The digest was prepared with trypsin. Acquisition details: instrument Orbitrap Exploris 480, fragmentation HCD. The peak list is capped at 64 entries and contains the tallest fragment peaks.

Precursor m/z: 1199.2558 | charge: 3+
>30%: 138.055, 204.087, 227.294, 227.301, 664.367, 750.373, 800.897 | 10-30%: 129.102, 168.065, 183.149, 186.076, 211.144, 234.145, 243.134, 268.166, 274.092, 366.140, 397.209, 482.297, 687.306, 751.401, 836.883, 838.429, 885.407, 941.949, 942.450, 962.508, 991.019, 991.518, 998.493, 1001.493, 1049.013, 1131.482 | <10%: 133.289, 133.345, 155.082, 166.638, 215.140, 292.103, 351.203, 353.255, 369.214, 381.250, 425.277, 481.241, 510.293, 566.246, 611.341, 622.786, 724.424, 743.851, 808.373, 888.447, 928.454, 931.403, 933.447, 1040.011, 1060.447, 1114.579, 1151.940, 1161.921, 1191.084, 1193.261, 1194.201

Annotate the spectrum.
234.145 (y2); 397.209 (y3); 510.293 (y4); 664.367 (y6); 751.401 (y7); 838.429 (y8); 1001.493 (y9); 1114.579 (y10); 750.373 (y15++); 800.897 (y16++); 962.508 (y19++); 991.019 (y20++); 931.403 (b8); 1060.447 (b9); 1131.482 (b10); 566.246 (b10++); 622.786 (b11++); 687.306 (b12++); 743.851 (b13++); 808.373 (b14++); 836.883 (b15++); 885.407 (b16++); 941.949 (b17++); 998.493 (b18++); 1049.013 (b19++); 129.102 (y1-H2O); 1040.011 (b19-H2O++); 1193.261 (precursor-H2O+++); 155.082 (GP internal); 183.149 (PL-CO internal); 211.144 (PL internal); 215.140 (IT internal); 243.134 (LE internal); 268.166 (GPL internal); 369.214 (ITPG internal); 381.250 (GPLI internal); 425.277 (PLIT internal); 942.450 (b17++ iso1); 991.518 (y20++ iso1)

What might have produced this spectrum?
KLDDQSEDEALELEGPLITPGSGSIYSSPGLYSK (confidence 0.99)

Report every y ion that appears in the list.
y2, y3, y4, y6, y7, y8, y9, y10, y15, y16, y19 and y20.

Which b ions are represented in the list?
b8, b9, b10, b11, b12, b13, b14, b15, b16, b17, b18 and b19.